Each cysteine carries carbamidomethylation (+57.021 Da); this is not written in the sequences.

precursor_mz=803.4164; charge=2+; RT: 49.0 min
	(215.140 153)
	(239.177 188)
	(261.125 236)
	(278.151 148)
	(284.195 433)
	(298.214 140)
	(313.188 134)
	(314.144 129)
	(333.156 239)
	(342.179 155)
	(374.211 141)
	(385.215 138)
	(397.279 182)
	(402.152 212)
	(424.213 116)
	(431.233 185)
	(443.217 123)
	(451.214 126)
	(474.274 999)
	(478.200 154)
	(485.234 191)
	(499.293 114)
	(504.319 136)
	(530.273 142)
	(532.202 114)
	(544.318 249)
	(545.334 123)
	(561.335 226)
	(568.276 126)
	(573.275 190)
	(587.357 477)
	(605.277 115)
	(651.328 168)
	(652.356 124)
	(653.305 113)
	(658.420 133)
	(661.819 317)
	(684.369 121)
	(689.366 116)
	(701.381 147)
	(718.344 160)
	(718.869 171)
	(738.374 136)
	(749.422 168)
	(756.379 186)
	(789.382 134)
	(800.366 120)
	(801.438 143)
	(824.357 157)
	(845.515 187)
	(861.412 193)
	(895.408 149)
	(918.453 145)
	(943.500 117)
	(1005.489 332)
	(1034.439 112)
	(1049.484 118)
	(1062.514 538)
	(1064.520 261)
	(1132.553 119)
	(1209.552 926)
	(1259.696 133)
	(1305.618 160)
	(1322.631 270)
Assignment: VAIIM(ox)GSDTDLPVMK 99%
PTMs: oxidation on M5; Theoretical neutral mass: 1604.8154 Da; Mass error: +1.8 ppm; Backbone bonds with an ion: 8 of 14; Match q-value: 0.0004
Peak assignments:
	(215.140 153) "unassigned"
	(239.177 188) "unassigned"
	(261.125 236) "y2-NH3"
	(278.151 148) "y2"
	(284.195 433) "b3"
	(298.214 140) "internal-AII"
	(313.188 134) "unassigned"
	(314.144 129) "unassigned"
	(333.156 239) "unassigned"
	(342.179 155) "unassigned"
	(374.211 141) "internal-IIM(ox)"
	(385.215 138) "unassigned"
	(397.279 182) "b4"
	(402.152 212) "unassigned"
	(424.213 116) "unassigned"
	(431.233 185) "internal-IIM(ox)G"
	(443.217 123) "unassigned"
	(451.214 126) "y8-NH3²⁺"
	(474.274 999) "y4"
	(478.200 154) "unassigned"
	(485.234 191) "unassigned"
	(499.293 114) "unassigned"
	(504.319 136) "unassigned"
	(530.273 142) "unassigned"
	(532.202 114) "unassigned"
	(544.318 249) "b5"
	(545.334 123) "unassigned"
	(561.335 226) "unassigned"
	(568.276 126) "unassigned"
	(573.275 190) "y11-CH4SO²⁺"
	(587.357 477) "y5"
	(605.277 115) "y11²⁺"
	(651.328 168) "unassigned"
	(652.356 124) "unassigned"
	(653.305 113) "y12-NH3²⁺"
	(658.420 133) "unassigned"
	(661.819 317) "y12²⁺"
	(684.369 121) "y6-H2O"
	(689.366 116) "unassigned"
	(701.381 147) "unassigned"
	(718.344 160) "unassigned"
	(718.869 171) "unassigned"
	(738.374 136) "unassigned"
	(749.422 168) "unassigned"
	(756.379 186) "unassigned"
	(789.382 134) "unassigned"
	(800.366 120) "unassigned"
	(801.438 143) "unassigned"
	(824.357 157) "unassigned"
	(845.515 187) "unassigned"
	(861.412 193) "unassigned"
	(895.408 149) "unassigned"
	(918.453 145) "y8"
	(943.500 117) "unassigned"
	(1005.489 332) "y9"
	(1034.439 112) "unassigned"
	(1049.484 118) "unassigned"
	(1062.514 538) "y10"
	(1064.520 261) "unassigned"
	(1132.553 119) "b11"
	(1209.552 926) "y11"
	(1259.696 133) "unassigned"
	(1305.618 160) "y12-NH3"
	(1322.631 270) "y12"

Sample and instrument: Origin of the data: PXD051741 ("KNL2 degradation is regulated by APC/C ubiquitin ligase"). The origin of the sample is Arabidopsis thaliana. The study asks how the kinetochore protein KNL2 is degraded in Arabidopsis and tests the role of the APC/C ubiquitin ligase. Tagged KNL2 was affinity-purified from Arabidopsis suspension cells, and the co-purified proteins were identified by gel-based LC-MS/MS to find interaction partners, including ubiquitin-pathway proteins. GS-tagged KNL2 was affinity-purified on IgG magnetic beads from PSB-D cell extracts, separated by SDS-PAGE, and the gel lanes were sliced and digested in-gel with trypsin. Peptides were run on a C18 nanoLC coupled to a maXis plus UHR-QTOF with DDA and CID. Sample details: extract: IgG bead affinity purification, in-gel tryptic digest. Protein digestion was performed with trypsin. Measured on maXis.